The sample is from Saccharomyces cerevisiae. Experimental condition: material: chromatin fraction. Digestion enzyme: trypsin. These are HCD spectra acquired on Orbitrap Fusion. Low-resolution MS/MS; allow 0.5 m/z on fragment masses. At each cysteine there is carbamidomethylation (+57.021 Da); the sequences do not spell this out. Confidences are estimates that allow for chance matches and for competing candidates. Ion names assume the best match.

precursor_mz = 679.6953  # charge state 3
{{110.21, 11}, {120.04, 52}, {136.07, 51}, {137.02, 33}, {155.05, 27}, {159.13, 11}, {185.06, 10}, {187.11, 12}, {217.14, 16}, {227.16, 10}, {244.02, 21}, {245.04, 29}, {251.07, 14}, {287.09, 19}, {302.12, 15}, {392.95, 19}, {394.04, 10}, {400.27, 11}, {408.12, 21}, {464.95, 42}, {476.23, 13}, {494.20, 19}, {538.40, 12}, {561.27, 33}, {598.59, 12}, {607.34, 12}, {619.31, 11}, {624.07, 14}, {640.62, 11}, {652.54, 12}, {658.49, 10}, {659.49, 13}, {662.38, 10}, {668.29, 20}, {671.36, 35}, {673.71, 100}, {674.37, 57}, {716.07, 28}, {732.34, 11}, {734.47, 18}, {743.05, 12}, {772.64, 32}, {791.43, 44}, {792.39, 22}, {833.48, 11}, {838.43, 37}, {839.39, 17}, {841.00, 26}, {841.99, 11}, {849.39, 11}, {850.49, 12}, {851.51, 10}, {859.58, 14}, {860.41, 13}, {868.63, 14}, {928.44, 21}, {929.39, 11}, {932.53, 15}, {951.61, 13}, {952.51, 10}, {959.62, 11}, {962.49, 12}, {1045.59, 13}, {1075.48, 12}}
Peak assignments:
- 155.05: y1
- 302.12: y2
- 187.11: y3^2
- 734.47: y6
- 791.43: y7
- 928.44: y8
- 464.95: y8^2
- 1075.48: y9
- 538.40: y9^2
- 659.49: y11^2
- 716.07: y12^2
- 772.64: y13^2
- 841.00: y14^2
- 561.27: y14^3
- 244.02: b2
- 494.20: b4
- 607.34: b5
- 849.39: b7
- 962.49: b8
- 624.07: b10^2
- 652.54: b11^2
- 868.63: b15^2
- 619.31: y5-H2O
- 476.23: b4-H2O
- 859.58: b15-H2O^2
- 673.71: precursor-H2O^3
- 120.04: imm(F)
- 136.07: imm(Y)
- 792.39: y7+i
- 929.39: y8+i
Shortlist:
* ENLHILELFHGPTYAFK(+8.01) - 0.99
Modifications: a heavy SILAC label on K17 | Precursor error: +1.5 ppm | Matched intensity: 56% | Backbone bonds with an ion: 13 of 16 | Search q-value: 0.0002 | Protein: Threonine synthase (THR4, P16120) | Location: 108-124 | Order not shown by the fragments: E1-N2, P12-Y14